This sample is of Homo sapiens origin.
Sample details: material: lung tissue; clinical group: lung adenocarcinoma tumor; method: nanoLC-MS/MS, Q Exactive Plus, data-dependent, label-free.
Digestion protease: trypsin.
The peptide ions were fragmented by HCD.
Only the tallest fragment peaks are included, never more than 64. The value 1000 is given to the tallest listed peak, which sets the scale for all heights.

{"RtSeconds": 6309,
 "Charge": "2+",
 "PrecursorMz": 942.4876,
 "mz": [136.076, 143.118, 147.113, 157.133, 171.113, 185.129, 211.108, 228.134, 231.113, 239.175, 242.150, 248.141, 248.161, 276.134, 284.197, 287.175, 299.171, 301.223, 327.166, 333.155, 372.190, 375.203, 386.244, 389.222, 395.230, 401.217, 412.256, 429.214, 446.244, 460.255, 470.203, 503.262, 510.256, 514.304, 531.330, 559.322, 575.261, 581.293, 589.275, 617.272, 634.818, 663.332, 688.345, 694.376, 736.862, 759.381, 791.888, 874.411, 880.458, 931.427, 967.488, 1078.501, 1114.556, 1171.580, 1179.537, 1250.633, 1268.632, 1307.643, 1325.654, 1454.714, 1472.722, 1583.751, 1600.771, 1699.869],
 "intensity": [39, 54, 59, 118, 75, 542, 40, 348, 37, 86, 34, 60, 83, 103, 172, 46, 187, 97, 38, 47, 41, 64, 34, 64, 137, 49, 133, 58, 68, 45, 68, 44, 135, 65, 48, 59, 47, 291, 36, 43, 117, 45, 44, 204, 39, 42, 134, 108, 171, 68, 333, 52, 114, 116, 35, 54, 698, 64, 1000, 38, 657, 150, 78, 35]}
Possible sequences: {"IAVQFGPGFSWIAN[Deamidated]FTK": 0.99}
Molecular formula: C92H130N20O23 | Calculated monoisotopic mass: 1882.9618 Da | Intensity explained: 83% | Bonds covered: 15 of 16 | Taxon: Homo sapiens | Observed mass: 1882.961 Da | Order not fixed by the main ion series: I1-A2
Peak labels: 1325.654 (y12), 1268.632 (y11), 1472.722 (y13), 185.129 (b2), 228.134 (int VQ), 967.488 (y8), 581.293 (y5), 694.376 (y6), 299.171 (int AVQ), 284.197 (b3), 880.458 (y7), 1583.751 (y14-NH3), 395.230 (y3), 510.256 (y4), 791.888 (y14-H2O 2+), 412.256 (b4), 157.133 (a2), 634.818 (y11 2+), 1171.580 (y10), 1114.556 (y9), 276.134 (int QF), 248.161 (y2), 1600.771 (y14), 171.113 (int AV), 375.203 (int VQF), 1307.643 (y12-H2O), 248.141 (int QF-CO), 559.322 (b5), 147.113 (y1), 143.118 (int AV-CO), 531.330 (a5), 575.261 (int PGFSW), 333.155 (int QFG), 663.332 (y12 2+), 688.345 (int PGFSWI), 736.862 (y13 2+), 1454.714 (y13-H2O)